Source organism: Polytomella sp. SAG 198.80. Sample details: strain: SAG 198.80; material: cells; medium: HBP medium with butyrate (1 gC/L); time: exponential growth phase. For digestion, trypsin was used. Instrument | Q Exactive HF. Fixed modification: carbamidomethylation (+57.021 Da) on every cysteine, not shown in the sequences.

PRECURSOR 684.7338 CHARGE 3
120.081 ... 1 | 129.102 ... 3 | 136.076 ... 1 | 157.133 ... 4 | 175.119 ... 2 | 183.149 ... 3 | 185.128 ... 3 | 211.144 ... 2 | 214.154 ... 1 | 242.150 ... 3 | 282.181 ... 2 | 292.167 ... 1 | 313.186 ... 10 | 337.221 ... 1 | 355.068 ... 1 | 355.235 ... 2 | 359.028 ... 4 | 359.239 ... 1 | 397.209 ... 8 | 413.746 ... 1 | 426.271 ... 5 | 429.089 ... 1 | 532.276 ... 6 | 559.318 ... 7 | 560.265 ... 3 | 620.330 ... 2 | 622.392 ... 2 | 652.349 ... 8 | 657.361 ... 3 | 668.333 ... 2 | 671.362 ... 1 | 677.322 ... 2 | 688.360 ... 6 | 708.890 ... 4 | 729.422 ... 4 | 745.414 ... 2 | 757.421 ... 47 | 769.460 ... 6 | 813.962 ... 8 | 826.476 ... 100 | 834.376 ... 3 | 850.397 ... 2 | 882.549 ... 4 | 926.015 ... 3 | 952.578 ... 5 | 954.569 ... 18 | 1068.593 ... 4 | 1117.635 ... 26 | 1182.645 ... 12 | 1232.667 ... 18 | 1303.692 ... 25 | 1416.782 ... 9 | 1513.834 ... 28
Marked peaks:
| m/z | ion |
|---|---|
| 175.119 | y1 +R |
| 359.239 | y3 +AL |
| 559.318 | y5 +AE |
| 729.422 | y7 +AV |
| 826.476 | y8 +P |
| 413.746 | y8^2 |
| 954.569 | y9 +K |
| 1117.635 | y10 +Y |
| 1232.667 | y11 +D |
| 1303.692 | y12 +A |
| 652.349 | y12^2 |
| 1416.782 | y13 +L |
| 708.890 | y13^2 |
| 1513.834 | y14 +P |
| 757.421 | y14^2 |
| 813.962 | y15^2 +I |
| 185.128 | b2 +AI |
| 313.186 | b3 +Q |
| 426.271 | b4 +L |
| 926.015 | y17-17^2 |
| 157.133 | a2 |
| 183.149 | int. IP-28 |
| 211.144 | int. IP |
| 214.154 | int. IQ-28 |
| 242.150 | int. IQ |
| 282.181 | int. PLA |
| 292.167 | int. YK |
| 355.235 | int. IQL |
| 397.209 | int. PLAD |
| 688.360 | int. PLADYK |
| 136.076 | Y immonium |
Interpretation: AIQLIPLADYKPAVAEALR (near certain)
Modified residues: none
Formula: C95H158N24O26
Theoretical neutral mass: 2051.1779 Da
Error: +0.8 ppm
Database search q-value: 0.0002
Observed mass: 2051.180 Da
Residues the ladder does not order: A1-I2, A13-V14, A15-E16, A17-L18